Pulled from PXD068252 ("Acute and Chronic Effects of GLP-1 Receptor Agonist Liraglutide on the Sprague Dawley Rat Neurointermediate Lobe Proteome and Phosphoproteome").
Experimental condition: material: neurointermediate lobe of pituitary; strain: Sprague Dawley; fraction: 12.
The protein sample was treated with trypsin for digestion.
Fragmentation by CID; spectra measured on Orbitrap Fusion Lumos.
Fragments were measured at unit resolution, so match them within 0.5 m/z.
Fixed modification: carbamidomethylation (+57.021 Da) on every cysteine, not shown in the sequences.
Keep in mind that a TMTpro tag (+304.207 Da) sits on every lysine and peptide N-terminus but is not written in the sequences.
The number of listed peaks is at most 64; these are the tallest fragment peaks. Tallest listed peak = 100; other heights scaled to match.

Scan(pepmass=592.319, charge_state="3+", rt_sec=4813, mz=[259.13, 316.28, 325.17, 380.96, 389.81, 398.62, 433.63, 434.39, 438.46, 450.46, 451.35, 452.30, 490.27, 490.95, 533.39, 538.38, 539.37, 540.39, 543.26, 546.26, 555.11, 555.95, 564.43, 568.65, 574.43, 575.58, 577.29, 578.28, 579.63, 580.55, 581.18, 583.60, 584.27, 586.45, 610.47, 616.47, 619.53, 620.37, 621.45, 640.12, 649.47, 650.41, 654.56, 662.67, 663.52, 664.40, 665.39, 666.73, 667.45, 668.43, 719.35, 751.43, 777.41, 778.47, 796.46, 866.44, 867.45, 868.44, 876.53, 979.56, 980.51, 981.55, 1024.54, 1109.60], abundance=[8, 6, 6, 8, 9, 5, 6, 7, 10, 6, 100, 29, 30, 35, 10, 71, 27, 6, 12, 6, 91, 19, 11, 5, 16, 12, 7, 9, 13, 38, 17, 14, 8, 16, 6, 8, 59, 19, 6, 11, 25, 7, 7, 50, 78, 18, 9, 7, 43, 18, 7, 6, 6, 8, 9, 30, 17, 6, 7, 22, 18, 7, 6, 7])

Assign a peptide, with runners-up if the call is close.
EVMSDLEESK
Match confidence: 0.99
Next best: -

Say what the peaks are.
451.35 y1 | 555.11 b7²⁺ | 538.38 y2 | 619.53 b8²⁺ | 662.67 b9²⁺ | 667.45 y3 | 866.44 b5 | 490.27 b6²⁺ | 452.30 y1 isotope | 539.37 y2 isotope | 649.47 y3-H2O | 979.56 b6 | 668.43 y3 isotope | 867.45 b5 isotope | 586.45 parent-H2O³⁺ | 533.39 b2 | 796.46 y4 | 778.47 y4-H2O | 751.43 b4 | 1024.54 y6 | 610.47 b8-H2O²⁺

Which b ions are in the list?
b2, b4, b5, b6, b7, b8 and b9.

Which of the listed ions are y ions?
y1, y2, y3, y4 and y6.

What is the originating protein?
AMP deaminase 2 (Ampd2, Q02356), residues 470 to 479.